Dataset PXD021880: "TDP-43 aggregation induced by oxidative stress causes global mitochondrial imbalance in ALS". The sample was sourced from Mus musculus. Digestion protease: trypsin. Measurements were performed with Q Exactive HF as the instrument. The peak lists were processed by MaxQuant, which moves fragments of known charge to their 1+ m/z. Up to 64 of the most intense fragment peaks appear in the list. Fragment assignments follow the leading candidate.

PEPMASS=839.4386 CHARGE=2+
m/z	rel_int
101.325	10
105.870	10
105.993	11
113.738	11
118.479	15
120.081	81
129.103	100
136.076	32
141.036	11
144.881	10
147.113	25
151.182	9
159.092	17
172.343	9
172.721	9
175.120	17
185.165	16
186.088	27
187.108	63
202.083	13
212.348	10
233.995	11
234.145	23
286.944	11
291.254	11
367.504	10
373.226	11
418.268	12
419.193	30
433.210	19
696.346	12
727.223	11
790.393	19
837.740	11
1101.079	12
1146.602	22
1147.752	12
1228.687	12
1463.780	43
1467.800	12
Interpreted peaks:
y1+ +K: 147.11
y2+ +S: 234.15
y4+ +AL: 418.27
y7+ +ENE: 790.39
y10+ +DLK: 1146.60
y13+ +FGL: 1463.78
b4+: 419.19
y1-H2O+: 129.10
a2+: 187.11
internal FGLD: 433.21
imm F: 120.08
Candidates: {"DVFGLDLKENEALSK": "confident, 99%"}
Modifications: none
Formula: C74H120N18O26
Calculated monoisotopic mass: 1676.8621 Da
Explained intensity: 54%
Bonds covered: 7 of 14
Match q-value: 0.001
Protein: Probable ATP-dependent RNA helicase DDX10 (Ddx10, Q80Y44)
Precursor neutral mass: 1676.863 Da
Residues whose order the peaks leave open: D1-V2, F3-G4, D6-K8, E9-E11, A12-L13